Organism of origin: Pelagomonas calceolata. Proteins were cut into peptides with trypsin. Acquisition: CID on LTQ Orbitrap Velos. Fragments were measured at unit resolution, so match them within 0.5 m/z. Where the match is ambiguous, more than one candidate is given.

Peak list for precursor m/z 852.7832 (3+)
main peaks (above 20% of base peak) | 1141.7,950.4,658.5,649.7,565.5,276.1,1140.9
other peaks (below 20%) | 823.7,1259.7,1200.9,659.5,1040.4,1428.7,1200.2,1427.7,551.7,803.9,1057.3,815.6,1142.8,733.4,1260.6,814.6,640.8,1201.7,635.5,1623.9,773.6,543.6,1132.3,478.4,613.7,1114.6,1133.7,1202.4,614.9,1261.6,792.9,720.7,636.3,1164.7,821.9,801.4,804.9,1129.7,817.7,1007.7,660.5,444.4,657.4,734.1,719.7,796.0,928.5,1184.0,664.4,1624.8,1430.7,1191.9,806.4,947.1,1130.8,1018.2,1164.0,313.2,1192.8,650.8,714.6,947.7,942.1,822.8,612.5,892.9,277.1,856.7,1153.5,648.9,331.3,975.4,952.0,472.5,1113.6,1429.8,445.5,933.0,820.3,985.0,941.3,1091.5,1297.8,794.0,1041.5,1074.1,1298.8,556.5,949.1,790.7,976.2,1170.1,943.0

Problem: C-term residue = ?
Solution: Arginine, i.e. R.

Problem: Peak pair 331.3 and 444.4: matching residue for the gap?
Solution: The gap amounts to 113.1; the matching residue is leucine or isoleucine (L/I) at residue mass 113.1.

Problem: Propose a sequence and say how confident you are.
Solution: [TMT6plex]-TIVDNK[TMT6plex]PAPAYTYGESDTR 99%

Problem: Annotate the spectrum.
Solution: y2 276.1 | b1 331.3 | b2 444.4 | y4 478.4 | b6++ 565.5 | b8++ 649.7 | b4 658.5 | b4 M+1 659.5 | y6 664.4 | y13++ 714.6 | b10++ 733.4 | y8 928.5 | b13++ 947.1 | y15++ 950.4 | y16++ 1007.7 | b15++ 1040.4 | y17++ 1057.3 | y9 1091.5 | y18++ 1113.6 | b6 1129.7 | b6 M+1 1130.8 | b18++ 1191.9 | y11 1259.7 | y11 M+1 1260.6 | b8 1297.8 | b8 M+1 1298.8 | y13 1427.7

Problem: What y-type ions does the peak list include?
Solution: y2, y4, y6, y8, y9, y11, y13, y15, y16, y17 and y18.

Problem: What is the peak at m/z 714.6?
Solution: m/z 714.6: y13++, the last 13 residues (PAPAYTYGESDTR), charge 2+.